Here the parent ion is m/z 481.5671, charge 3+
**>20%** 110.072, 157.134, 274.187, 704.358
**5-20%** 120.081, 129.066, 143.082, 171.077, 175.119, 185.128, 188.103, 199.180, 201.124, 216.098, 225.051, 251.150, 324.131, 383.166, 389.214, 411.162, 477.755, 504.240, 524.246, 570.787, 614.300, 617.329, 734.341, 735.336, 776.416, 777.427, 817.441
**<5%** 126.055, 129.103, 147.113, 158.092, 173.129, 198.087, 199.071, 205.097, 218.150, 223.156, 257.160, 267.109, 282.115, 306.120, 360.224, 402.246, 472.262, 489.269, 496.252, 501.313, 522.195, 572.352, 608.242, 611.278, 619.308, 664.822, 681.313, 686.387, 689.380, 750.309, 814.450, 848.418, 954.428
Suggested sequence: NTSGEHLSIDDVR - 99%
Modified residues: none | Formula: C58H95N19O24 | Intensity explained: 59% | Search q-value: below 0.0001 | Protein: Invertase recombinase-like protein (MXAN_6270, Q1CYX4) | Protein positions: 348-360 | Taxon: Myxococcus xanthus
Peak identities: 110.072 -> immonium H; 158.092 -> y1-NH3; 173.129 -> internal LS-CO; 175.119 -> y1; 188.103 -> a2; 198.087 -> b2-H2O; 199.071 -> b2-NH3; 201.124 -> internal LS; 216.098 -> b2; 223.156 -> internal HL-CO; 251.150 -> internal HL; 257.160 -> y2-NH3; 267.109 -> internal EH; 274.187 -> y2; 306.120 -> internal GEH-H2O; 324.131 -> internal GEH; 389.214 -> y3; 411.162 -> internal SGEH; 477.755 -> y8++; 504.240 -> y4; 570.787 -> y10++; 608.242 -> b6-H2O; 614.300 -> y11++; 617.329 -> y5; 664.822 -> y12++; 704.358 -> y6; 817.441 -> y7

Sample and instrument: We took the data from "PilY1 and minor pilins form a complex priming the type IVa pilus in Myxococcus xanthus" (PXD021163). Sampled organism(s): Myxococcus xanthus DK 1622. Recorded for this sample: strain: DK1622 derivative. The digesting enzyme was trypsin. Data acquired on Q Exactive.